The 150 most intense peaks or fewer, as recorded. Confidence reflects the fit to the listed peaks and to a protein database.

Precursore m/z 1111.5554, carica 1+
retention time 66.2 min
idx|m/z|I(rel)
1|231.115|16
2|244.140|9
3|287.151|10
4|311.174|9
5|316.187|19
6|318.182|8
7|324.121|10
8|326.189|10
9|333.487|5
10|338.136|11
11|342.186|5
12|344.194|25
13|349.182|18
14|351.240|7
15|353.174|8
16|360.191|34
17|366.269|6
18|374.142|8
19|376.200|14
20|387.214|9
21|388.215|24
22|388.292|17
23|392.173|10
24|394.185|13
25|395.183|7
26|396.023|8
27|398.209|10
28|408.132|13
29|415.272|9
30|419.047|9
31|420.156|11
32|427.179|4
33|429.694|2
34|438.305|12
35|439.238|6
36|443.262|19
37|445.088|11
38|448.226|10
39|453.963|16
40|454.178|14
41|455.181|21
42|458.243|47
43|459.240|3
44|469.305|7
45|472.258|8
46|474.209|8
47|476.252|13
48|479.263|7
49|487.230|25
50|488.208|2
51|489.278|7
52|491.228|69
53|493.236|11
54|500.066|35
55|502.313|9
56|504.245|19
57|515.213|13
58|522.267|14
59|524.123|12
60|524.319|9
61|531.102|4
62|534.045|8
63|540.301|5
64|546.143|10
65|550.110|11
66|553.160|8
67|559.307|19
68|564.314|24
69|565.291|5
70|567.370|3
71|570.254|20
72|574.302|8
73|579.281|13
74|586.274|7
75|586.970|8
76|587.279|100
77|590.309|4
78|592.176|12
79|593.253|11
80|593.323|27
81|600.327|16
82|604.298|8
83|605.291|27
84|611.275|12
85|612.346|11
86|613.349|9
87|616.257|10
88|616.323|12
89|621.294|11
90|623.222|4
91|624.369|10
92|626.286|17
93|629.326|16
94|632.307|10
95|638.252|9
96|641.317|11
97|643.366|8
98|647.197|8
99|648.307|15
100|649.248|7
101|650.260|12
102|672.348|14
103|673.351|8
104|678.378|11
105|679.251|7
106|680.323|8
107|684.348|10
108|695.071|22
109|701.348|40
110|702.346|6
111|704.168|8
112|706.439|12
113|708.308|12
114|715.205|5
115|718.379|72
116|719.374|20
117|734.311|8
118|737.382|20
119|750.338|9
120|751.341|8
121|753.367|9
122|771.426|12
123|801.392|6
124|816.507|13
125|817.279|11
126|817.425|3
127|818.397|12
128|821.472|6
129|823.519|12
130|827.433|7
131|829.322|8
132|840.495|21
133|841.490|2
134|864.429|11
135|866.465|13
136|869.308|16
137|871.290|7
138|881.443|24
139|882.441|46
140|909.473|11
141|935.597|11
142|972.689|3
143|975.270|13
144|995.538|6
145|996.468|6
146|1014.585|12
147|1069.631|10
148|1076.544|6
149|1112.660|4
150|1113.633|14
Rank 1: VMYPVFNEL - secure, 99%
Mods: none
Formula: C53H78N10O14S
Calculated monoisotopic mass: 1110.5420 Da
Error: +5.5 ppm
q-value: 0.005
Protein's organism: Homo sapiens
Observed mass: 1110.548 Da
What each peak is: 522.27 [y4], 718.38 [y6], 881.44 [y7], 231.12 [b2], 394.19 [b3], 491.23 [b4], 590.31 [b5], 737.38 [b6], 504.25 [y4-H2O], 604.30 [y5-NH3], 701.35 [y6-NH3], 864.43 [y7-NH3], 395.18 [b3 isotope], 702.35 [y6-NH3 isotope], 719.37 [y6 isotope]

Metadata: Sample source (organism): Homo sapiens. Conditions of this sample: material: pancreatic islets; clinical group: non-diabetic donor; treatment: none (untreated); extract: HLA class I-bound peptides (W6/32 immunoprecipitation). The peptides were analyzed without enzymatic digestion. Instrument of acquisition: timsTOF SCP.